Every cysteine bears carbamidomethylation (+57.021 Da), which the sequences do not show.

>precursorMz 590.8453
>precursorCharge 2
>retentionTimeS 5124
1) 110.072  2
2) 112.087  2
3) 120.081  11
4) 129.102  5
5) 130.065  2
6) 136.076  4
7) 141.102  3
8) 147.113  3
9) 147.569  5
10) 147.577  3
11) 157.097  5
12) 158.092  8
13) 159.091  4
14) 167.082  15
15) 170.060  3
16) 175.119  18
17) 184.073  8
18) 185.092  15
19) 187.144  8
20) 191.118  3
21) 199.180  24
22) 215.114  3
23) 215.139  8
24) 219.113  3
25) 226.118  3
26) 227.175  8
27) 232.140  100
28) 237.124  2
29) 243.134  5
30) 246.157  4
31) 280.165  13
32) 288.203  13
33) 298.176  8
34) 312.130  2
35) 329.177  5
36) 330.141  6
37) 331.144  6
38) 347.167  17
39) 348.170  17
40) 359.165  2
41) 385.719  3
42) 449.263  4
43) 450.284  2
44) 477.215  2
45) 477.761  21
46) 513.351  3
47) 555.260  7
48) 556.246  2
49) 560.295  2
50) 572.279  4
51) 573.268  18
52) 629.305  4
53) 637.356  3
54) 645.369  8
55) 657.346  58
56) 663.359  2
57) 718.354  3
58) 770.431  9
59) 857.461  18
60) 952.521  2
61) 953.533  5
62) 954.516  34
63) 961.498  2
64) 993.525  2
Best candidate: LLPSLPQWAR
Match probability: 99%
Alternative assignments: n/a
Mods: none; Calculated mass: 1179.6764 Da; Matched intensity: 40%; Backbone bonds with an ion: 7 of 9; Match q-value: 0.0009; Protein match: Cell adhesion complex protein bystin (A0A0F7SPL5); Protein positions: 230-239; Neutral mass: 1179.676 Da
Peak annotations: 175.119 (y1); 246.157 (y2); 560.295 (y4); 657.346 (y5); 329.177 (y5^2); 770.431 (y6); 385.719 (y6^2); 857.461 (y7); 954.516 (y8); 477.761 (y8^2); 227.175 (b2); 158.092 (y1-17); 199.180 (a2); 280.165 (LPS-18 internal); 298.176 (LPS internal); 112.087 (imm. R-17); 159.091 (imm. W)

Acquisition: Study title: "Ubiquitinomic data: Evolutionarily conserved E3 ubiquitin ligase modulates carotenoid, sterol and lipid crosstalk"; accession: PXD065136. Species sampled: Phaffia rhodozyma. Sample conditions: strain: CBS 6938; genotype: wild type; material: cells; time: 12 h culture; extract: K-ε-GG ubiquitin remnant peptide enrichment. Enzyme: trypsin. Measured on Q Exactive HF-X (HCD).